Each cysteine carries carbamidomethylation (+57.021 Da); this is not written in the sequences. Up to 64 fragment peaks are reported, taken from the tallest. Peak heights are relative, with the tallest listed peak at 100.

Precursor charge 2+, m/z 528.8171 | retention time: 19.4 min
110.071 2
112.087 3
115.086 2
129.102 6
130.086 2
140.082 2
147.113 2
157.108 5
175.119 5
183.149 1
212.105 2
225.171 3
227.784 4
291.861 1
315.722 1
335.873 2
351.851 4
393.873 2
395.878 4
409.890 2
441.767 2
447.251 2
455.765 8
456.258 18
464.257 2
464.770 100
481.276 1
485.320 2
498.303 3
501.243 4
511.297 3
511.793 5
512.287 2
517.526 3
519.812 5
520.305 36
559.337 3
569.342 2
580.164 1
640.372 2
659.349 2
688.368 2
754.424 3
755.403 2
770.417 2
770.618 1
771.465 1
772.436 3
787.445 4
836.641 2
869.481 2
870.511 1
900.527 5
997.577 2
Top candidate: RIVEAANRK [0.99]
Theoretical neutral mass: 1055.6200 Da | Precursor error: -0.3 ppm | Bond coverage: 8 of 8 | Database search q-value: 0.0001 | Neutral mass: 1055.620 Da | Stretches of unproven order: none
What each peak is: y1 = 147.113 | y5 = 559.337 | y6 = 688.368 | y7 = 787.445 | y8 = 900.527 | b4 = 498.303 | b5 = 569.342 | b6 = 640.372 | b7 = 754.424 | b8++ = 455.765 | y1-H2O = 129.102 | y1-NH3 = 130.086 | y7-NH3 = 770.417 | y8-H2O++ = 441.767 | b4-NH3 = 481.276 | b8-NH3++ = 447.251 | prec-H2O++ = 519.812 | prec-NH3++ = 520.305 | immonium R-NH3 = 112.087

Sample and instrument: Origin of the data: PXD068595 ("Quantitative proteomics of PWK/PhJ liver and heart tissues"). Taxon: Mus musculus. Experimental condition: strain: PWK/PhJ; material: heart. The digest was prepared with trypsin. Instrument = Orbitrap Exploris 480; fragmentation = HCD.